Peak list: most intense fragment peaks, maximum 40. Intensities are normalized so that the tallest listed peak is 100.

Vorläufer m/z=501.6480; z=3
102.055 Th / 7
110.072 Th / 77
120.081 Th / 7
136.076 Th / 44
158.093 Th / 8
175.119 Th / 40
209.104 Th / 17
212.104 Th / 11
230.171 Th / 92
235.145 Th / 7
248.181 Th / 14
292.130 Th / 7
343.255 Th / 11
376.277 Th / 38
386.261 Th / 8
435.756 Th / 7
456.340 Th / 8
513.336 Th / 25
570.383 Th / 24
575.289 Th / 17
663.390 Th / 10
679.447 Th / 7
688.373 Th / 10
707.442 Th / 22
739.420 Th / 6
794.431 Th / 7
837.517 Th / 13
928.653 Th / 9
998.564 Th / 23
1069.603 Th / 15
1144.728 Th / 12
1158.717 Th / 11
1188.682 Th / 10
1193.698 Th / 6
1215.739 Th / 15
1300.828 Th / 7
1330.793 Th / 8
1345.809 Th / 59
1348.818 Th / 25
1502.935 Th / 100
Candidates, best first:
* (+229.16)-ESELLK(+229.16)GLR (confidence 90%)
PTMs: a TMT 6/10/11-plex tag on the N-terminus and a TMT 6/10/11-plex tag on K6 | Chemical formula: C61[13C]8H121N15[15N]2O19 | Precursor mass error: -0.8 ppm | Backbone bonds with an ion: 6 of 8 | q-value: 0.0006 | Protein match: E3 ubiquitin-protein ligase BRE1B (RNF40, O75150) | Protein positions: 648-656 | Precursor neutral mass: 1501.922 Da | Order not fixed by the main ion series: S2-E3, L5-K6
Identified fragments:
mz,ion
175.12,y_1
928.65,y_6
1144.73,y_8
575.29,b_3
688.37,b_4
1158.72,b_6
1215.74,b_7
158.09,y_1-NH3
1502.94,precursor
102.06,E immonium
230.17,cleaved tag

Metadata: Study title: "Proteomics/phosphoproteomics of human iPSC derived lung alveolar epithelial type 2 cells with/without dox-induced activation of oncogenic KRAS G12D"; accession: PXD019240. Source organism: Homo sapiens. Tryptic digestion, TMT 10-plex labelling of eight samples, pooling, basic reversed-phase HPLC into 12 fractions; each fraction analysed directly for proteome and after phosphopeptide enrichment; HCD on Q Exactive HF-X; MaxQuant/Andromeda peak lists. Experimental condition: strain: iPSC line with NKX2-1 GFP and SFTPC tdTomato reporters; material: iPSC-derived alveolar epithelial type 2 cells; genotype: doxycycline-inducible KRAS G12D in AAVS1; extract: whole proteome; tmt mix: doxycycline vs vehicle. Peptides were produced with trypsin as the protease. MS used: Q Exactive HF-X. These are deconvoluted peaks, so an ion of higher charge, the precursor included, can appear at its 1+ m/z.